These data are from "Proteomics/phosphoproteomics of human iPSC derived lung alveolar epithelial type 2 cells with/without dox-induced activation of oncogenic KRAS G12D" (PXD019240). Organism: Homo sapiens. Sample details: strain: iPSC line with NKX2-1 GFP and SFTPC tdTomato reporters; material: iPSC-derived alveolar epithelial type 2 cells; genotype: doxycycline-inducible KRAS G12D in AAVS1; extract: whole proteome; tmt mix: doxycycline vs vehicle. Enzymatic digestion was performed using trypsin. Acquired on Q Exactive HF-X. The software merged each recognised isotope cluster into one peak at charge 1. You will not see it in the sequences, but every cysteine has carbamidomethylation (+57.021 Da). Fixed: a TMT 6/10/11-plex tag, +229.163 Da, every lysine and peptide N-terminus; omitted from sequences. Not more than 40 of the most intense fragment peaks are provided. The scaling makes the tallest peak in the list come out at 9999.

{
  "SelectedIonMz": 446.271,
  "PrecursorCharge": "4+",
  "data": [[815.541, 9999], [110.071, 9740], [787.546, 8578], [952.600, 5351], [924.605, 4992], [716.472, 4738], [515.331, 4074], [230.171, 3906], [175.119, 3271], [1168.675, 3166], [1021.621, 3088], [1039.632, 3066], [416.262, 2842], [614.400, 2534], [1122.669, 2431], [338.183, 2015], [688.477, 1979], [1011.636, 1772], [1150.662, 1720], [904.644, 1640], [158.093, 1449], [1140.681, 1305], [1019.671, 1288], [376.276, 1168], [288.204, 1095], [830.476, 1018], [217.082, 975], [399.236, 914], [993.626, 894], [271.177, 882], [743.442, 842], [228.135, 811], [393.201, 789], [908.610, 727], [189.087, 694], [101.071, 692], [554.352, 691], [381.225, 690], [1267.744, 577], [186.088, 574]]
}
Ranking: {"EKVHSEVVQIR": 0.99}
Cleavages seen: 9 of 10
Protein: Ankycorbin (RAI14, Q9P0K7)
Protein's organism: Homo sapiens
Peaks accounted for: 101.071 imm Q | 110.071 imm H | 158.093 y1-NH3 | 175.119 y1 | 189.087 int. SE-CO | 217.082 int. SE | 228.135 int. VQ | 230.171 intact tag | 271.177 y2-NH3 | 288.204 y2 | 399.236 y3-NH3 | 416.262 y3 | 515.331 y4 | 614.400 y5 | 688.477 a2 | 716.472 b2 | 743.442 y6 | 787.546 a3 | 815.541 b3 | 830.476 y7 | 924.605 a4 | 952.600 b4 | 1011.636 a5 | 1021.621 b5-H2O | 1039.632 b5 | 1140.681 a6 | 1150.662 b6-H2O | 1168.675 b6 | 1267.744 b7